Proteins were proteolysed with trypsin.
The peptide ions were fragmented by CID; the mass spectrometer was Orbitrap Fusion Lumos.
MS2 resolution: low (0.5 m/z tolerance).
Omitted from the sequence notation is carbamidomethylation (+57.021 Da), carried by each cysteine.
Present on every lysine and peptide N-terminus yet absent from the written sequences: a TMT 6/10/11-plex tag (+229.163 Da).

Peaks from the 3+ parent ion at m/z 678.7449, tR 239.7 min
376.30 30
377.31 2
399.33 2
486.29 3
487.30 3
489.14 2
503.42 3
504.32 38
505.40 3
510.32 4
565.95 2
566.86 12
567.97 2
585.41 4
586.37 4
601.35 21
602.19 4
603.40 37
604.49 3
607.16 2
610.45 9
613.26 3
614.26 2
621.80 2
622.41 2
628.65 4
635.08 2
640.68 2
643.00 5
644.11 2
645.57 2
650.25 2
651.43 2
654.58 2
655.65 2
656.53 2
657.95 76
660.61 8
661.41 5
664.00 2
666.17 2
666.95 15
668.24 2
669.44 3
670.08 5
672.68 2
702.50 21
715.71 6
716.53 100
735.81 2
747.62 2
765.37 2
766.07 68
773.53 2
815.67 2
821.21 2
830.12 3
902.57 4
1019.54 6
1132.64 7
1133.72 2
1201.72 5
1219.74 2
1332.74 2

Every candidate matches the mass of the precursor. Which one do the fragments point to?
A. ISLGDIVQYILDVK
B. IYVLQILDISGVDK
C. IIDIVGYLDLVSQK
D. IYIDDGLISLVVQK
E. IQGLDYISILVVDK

Select D (IYIDDGLISLVVQK). Matched fragment ions of the b and y series: 4 for A, 3 for B, 2 for C, 11 for D and 1 for E.

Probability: 0.99
Fragment annotation: 716.53 is b11^2, 657.95 is b10-H2O^2, 766.07 is b12^2, 504.32 is y2, 603.40 is y3, 376.30 is y1, 601.35 is b3-H2O or b9-H2O^2, 702.50 is y4, 666.95 is b10^2, 566.86 is b8^2, 610.45 is b9^2, 1132.64 is b8, 1019.54 is b7, 1201.72 is b9-H2O, 510.32 is b7^2, 586.37 is y3-NH3, 585.41 is y3-H2O, 902.57 is y6, 487.30 is y2-NH3, 604.49 is y3 iso1, 505.40 is y2 iso1, 486.29 is y2-H2O, 830.12 is b13^2, 1332.74 is b10, 1133.72 is b8 iso1, 1219.74 is b9, 377.31 is y1 iso1